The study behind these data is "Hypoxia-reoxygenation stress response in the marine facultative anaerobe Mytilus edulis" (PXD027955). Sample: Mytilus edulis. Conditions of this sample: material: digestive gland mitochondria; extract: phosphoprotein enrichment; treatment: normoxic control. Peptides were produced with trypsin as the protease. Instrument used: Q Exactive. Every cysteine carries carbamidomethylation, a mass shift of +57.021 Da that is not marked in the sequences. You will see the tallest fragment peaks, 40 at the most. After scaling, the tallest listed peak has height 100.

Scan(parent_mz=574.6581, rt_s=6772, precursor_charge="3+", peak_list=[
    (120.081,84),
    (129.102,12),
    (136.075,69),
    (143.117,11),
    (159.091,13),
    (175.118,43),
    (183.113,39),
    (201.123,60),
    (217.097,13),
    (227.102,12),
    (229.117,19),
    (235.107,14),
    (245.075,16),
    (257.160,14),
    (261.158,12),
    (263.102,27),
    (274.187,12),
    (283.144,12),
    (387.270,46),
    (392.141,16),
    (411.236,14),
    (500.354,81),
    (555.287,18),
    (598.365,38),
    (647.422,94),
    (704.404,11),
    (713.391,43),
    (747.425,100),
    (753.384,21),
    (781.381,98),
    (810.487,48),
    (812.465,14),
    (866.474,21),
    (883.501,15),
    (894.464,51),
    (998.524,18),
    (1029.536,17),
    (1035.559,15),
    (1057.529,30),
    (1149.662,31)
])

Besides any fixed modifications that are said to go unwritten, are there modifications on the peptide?
No modification to report.

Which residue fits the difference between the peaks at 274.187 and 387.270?
Gap of 113.083 observed, consistent with residue mass 113.084 for leucine or isoleucine (L/I).

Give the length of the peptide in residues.
14 residues.

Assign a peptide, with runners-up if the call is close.
EVSTRPEIYFLLVR (high)

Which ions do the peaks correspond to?
- imm F, 120.081
- imm Y, 136.075
- y1, 175.118
- a2, 201.123
- PE internal, 227.102
- b2, 229.117
- y2-NH3, 257.160
- FL internal, 261.158
- y2, 274.187
- y3, 387.270
- y4, 500.354
- b5-H2O, 555.287
- y5, 647.422
- y12 2+, 747.425
- b7-H2O, 781.381
- y6, 810.487
- b8-H2O, 894.464
- b9-H2O, 1057.529
- y9, 1149.662

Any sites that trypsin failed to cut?
None were missed.